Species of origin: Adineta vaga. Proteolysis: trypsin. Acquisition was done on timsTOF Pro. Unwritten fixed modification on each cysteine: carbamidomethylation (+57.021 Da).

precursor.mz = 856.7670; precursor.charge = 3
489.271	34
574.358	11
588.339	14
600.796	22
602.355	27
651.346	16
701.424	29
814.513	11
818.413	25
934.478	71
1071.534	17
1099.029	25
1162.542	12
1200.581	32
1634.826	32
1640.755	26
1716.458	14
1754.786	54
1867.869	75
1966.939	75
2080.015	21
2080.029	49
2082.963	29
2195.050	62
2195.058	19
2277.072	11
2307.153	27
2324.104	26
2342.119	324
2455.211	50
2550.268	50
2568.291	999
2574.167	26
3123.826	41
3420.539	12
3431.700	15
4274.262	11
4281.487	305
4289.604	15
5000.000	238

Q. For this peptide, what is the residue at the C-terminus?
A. Arginine (R)

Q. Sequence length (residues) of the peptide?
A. Number of residues: 21.

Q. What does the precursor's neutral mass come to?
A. 2567.279 Da [(m/z − 1.00728) × 3].

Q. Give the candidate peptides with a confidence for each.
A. IIFDLVLNHTSDEHPWFIESR
Chance of being right: 99%
Also possible: none close

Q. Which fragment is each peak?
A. y5 (651.35), y7 (934.48), y8 (1071.53), y9 (1200.58), y9²⁺ (600.80), y13 (1640.76), y14 (1754.79), y15 (1867.87), y16 (1966.94), y17 (2080.03), y18 (2195.05), y19 (2342.12), y20 (2455.21), b4 (489.27), b5 (602.36), b6 (701.42), b7 (814.51), b14 (1634.83), b19 (2307.15), y19-H2O (2324.10), a5 (574.36), parent (2568.29)

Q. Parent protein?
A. Glycosyl hydrolase family 13 catalytic domain-containing protein (EDS130_LOCUS27581, A0A814ZGS5, Adineta ricciae), residues 123 to 143 (other genes whose proteins hold it: 8).

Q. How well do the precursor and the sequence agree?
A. The calculated value is m/z 856.7676, and the resulting error is -0.7 ppm.

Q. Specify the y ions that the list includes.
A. y5, y7, y8, y9, y13, y14, y15, y16, y17, y18, y19 and y20.